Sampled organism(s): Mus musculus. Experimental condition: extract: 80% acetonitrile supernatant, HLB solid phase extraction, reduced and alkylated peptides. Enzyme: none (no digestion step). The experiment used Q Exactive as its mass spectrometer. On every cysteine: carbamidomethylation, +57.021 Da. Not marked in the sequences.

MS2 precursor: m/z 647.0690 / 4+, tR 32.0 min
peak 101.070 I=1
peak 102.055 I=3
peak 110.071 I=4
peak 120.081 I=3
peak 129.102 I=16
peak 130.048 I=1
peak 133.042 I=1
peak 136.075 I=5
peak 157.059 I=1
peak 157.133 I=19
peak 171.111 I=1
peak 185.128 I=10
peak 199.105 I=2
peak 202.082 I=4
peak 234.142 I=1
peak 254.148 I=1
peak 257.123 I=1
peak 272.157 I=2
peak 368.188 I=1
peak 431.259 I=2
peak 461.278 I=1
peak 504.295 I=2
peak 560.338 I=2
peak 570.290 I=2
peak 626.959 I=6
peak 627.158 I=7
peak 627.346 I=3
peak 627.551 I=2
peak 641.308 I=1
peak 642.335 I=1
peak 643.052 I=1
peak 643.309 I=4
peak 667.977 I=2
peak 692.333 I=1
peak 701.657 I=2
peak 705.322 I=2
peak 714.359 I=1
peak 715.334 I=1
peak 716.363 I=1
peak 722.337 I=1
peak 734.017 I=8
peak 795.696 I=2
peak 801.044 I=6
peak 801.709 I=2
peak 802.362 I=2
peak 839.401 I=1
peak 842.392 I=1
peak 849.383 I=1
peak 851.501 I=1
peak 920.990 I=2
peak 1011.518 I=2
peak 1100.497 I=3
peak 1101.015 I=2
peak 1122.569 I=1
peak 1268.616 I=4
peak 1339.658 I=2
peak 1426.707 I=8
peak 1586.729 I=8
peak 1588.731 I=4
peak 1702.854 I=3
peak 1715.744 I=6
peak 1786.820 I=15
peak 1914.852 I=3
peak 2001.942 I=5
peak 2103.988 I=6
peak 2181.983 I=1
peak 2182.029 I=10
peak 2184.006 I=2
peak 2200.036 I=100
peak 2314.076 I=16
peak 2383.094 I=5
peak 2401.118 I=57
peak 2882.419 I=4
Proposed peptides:
- ALSNPTSKAECSAEQCYKVTKGR, 0.99
PTMs: only the fixed ones
Mass error: +3.7 ppm
Share of listed intensity explained: 75%
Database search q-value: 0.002
Protein's organism: Mus musculus
Observed mass: 2584.247 Da
Peak identities:
mz,ion
101.070,imm Q
102.055,imm E
133.042,imm C(cam)
136.075,imm Y
157.133,a2+
171.111,int. PT-CO
185.128,b2+
199.105,int. PT
202.082,int. SN
254.148,b3-H2O+
272.157,b3+
368.188,b4-H2O+
461.278,y4+
560.338,y5+
570.290,y9++
667.977,y17+++
701.657,y18+++
734.017,y19+++
801.044,y21+++
849.383,y14-H2O++
851.501,y7+
1011.518,y8+
1122.569,y9-NH3+
1268.616,y10+
1339.658,y11+
1426.707,y12+
1586.729,y13+
1715.744,y14+
1786.820,y15+
2001.942,y17+
2182.029,y19-H2O+
2200.036,y19+
2314.076,y20+
2383.094,y21-H2O+
2401.118,y21+